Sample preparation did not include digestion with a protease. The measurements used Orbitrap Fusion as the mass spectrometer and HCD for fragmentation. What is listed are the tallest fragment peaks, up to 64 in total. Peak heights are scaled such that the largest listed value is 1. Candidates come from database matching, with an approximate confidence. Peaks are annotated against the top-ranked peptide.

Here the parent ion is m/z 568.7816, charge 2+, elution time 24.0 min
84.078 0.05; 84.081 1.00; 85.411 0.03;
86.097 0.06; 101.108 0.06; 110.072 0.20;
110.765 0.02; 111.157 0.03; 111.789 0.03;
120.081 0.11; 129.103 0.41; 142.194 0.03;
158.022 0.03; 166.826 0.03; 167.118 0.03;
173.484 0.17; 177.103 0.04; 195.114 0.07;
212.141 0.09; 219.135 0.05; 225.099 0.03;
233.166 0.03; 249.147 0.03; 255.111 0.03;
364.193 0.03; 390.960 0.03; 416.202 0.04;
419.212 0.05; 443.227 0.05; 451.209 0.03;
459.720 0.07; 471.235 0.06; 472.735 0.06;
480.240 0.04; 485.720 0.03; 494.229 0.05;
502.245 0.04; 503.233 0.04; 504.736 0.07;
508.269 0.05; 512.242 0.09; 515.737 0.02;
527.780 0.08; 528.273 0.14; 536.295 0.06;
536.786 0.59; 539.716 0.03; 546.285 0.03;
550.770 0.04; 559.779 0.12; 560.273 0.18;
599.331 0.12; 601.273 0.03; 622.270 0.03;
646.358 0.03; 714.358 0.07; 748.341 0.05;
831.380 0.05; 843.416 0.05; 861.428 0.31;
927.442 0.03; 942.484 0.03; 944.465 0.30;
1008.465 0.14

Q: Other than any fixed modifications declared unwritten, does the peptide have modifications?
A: Yes, the peptide bears oxidation on M2.

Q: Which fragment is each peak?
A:
imm(K-NH3) 84.081
precursor-CH4SO++ 536.786
y7 861.428
y8-CH4SO 944.465
imm(H) 110.072
precursor-NH3++ 560.273
y8 1008.465
y5 599.331
precursor-H2O++ 559.779
imm(F) 120.081
b2-CH4SO 212.141
y8++ 504.736
y6 714.358
b7++ 459.720
imm(L/I) 86.097
y8-CH4SO++ 472.735
a1 101.108
y4 443.227
b8-H2O++ 494.229
y7-H2O 843.416
y2 219.135
b6++ 416.202
b8++ 503.233
b7-NH3++ 451.209

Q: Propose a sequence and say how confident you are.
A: KM(+15.99)FDRHSSL
How sure: 99%

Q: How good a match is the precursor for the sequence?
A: We calculate m/z 568.7795, so the error is +3.7 ppm.

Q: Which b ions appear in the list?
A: b6, b7 and b8.

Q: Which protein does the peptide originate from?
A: Clathrin heavy chain 1 (CLTC, Q00610), residues 140 to 148.